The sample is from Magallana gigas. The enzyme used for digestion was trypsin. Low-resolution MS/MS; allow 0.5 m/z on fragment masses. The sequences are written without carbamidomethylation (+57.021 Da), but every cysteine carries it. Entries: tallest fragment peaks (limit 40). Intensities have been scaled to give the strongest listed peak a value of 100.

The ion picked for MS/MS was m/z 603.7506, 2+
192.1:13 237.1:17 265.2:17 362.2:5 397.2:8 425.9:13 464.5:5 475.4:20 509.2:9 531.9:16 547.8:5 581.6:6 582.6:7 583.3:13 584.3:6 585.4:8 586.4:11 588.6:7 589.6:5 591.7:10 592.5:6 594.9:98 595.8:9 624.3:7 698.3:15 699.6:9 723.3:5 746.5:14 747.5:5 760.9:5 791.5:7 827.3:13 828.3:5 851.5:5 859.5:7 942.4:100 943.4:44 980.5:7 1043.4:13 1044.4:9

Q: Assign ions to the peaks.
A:
* 397.2 = y3+ +YSK
* 583.3 = y4+ +W
* 698.3 = y5+ +D
* 827.3 = y6+ +E
* 942.4 = y7+ +D
* 1043.4 = y8+ +T
* 265.2 = b2+ +YT
* 509.2 = b4+ +DE
* 624.3 = b5+ +D
* 362.2 = b3-H2O+
* 237.1 = a2+
* 594.9 = p-H2O++
* 584.3 = y4+ isotope
* 828.3 = y6+ isotope
* 943.4 = y7+ isotope
* 1044.4 = y8+ isotope

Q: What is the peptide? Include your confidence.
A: YTDEDWYSK (prob. 0.99)

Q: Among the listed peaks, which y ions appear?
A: y3, y4, y5, y6, y7 and y8.

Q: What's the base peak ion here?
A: At m/z 942.4 the ion is y7+, which denotes the last 7 residues (DEDWYSK), charge 1+.